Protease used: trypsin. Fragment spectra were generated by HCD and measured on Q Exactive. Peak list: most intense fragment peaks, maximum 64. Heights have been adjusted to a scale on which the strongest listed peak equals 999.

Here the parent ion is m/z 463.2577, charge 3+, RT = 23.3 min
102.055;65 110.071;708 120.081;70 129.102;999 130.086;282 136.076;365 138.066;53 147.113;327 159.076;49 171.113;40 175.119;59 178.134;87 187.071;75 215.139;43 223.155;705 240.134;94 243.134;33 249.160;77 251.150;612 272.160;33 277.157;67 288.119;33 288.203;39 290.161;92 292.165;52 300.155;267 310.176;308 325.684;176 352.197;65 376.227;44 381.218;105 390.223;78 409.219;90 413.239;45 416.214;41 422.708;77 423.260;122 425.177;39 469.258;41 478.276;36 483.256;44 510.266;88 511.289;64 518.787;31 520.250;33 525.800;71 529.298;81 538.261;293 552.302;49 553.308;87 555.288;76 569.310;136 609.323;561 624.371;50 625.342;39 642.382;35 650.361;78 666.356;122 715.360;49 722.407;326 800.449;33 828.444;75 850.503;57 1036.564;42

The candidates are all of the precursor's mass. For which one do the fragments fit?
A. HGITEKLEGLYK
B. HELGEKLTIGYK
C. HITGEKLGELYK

Answer: C (HITGEKLGELYK). Number of matched b and y ions: 11 for A, 3 for B and 17 for C.

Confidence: very strong
Fragment assignments:
  147.113 y1
  310.176 y2
  423.260 y3
  552.302 y4
  609.323 y5
  722.407 y6
  850.503 y7
  1036.564 y9
  518.787 y9²⁺
  569.310 y10²⁺
  251.150 b2
  352.197 b3
  409.219 b4
  538.261 b5
  666.356 b6
  390.223 b7²⁺
  483.256 b9²⁺
  129.102 y1-H2O
  130.086 y1-NH3
  292.165 y2-H2O
  520.250 b5-H2O
  381.218 b7-H2O²⁺
  223.155 a2
  510.266 a5
  159.076 internal TG
  171.113 internal LG
  187.071 internal GE
  215.139 internal IT
  243.134 internal EL
  272.160 internal ITG
  288.119 internal TGE
  300.155 internal LGE
  413.239 internal LGEL
  416.214 internal TGEK
  102.055 imm. E
  110.071 imm. H
  136.076 imm. Y